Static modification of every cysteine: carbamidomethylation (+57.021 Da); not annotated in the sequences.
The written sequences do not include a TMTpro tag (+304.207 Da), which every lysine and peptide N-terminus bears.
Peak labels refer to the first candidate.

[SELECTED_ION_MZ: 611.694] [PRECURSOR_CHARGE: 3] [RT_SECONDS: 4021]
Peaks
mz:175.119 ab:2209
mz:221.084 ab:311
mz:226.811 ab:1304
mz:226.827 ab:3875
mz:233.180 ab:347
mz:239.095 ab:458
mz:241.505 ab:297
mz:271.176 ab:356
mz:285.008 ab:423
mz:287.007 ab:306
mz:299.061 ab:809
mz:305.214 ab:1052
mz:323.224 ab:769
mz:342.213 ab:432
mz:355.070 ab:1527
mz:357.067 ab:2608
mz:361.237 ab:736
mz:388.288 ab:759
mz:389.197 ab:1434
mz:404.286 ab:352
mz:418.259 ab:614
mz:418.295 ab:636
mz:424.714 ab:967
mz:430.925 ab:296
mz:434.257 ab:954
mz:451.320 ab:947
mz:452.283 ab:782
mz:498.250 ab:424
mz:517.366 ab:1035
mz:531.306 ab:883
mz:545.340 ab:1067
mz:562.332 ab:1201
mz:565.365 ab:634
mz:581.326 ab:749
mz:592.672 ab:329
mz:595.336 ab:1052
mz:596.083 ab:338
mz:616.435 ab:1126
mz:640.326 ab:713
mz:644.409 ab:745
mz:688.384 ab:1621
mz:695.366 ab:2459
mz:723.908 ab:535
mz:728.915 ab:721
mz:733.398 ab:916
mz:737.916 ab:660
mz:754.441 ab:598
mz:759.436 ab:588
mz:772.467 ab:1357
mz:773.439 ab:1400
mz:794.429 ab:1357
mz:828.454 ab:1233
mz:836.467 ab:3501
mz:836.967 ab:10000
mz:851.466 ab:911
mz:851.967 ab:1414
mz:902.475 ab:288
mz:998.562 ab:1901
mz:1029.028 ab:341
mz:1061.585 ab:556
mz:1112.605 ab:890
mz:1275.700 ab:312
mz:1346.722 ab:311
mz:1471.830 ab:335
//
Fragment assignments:
175.119 → y1
271.176 → y2-NH3
305.214 → tag ion
342.213 → y3-NH3
361.237 → b3++
418.259 → b4++
452.283 → b1
531.306 → b6++
545.340 → y5
565.365 → b2
595.336 → b7++
640.326 → int. PEQVSV
644.409 → y6
688.384 → b9++
728.915 → b10-H2O++
737.916 → b10++
772.467 → y7
773.439 → b11++
998.562 → y9
1112.605 → y10
ID: FLRNPEQVSVALR
Conf.: high

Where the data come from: The proteins were cleaved with trypsin. Instrument for these spectra: Orbitrap Fusion Lumos.